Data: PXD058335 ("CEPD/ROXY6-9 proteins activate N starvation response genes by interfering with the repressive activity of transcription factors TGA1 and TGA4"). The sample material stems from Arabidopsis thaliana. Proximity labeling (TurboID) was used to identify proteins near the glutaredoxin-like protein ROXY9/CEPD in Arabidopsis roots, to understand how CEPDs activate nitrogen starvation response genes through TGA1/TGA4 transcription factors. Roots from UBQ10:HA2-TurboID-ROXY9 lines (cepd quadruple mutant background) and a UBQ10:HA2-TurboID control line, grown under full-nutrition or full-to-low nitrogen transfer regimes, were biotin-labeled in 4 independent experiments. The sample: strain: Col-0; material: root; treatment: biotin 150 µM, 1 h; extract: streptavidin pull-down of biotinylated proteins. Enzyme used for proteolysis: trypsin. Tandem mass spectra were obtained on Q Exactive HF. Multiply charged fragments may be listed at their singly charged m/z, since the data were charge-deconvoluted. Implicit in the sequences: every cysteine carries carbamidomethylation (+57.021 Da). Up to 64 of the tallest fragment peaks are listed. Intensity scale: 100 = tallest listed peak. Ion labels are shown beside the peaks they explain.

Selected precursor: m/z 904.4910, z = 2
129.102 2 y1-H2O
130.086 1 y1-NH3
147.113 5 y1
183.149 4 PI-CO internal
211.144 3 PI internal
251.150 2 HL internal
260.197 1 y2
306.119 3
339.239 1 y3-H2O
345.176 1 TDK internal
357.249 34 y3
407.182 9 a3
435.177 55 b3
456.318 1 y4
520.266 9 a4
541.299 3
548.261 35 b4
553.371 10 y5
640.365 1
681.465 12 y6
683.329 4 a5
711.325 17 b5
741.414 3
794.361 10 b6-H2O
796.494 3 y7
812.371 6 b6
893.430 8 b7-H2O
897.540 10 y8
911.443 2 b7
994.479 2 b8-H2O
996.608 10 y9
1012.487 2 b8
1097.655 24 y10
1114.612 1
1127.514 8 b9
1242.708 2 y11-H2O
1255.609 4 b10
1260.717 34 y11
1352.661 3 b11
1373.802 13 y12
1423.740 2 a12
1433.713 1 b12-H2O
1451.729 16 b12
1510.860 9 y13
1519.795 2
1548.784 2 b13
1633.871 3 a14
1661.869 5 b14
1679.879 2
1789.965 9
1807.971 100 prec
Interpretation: (-17.03)-QWHLYTVTDKPVPIK
Confidence in the match: very high
Competing matches: none
Mods: cyclisation to pyroglutamate on the N-terminus
Chemical formula: C87H130N20O22
Mass error: +0.3 ppm
Explained intensity: 96%
Bonds covered: 13 of 14
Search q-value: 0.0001
Residues the ladder does not order: Q1-W2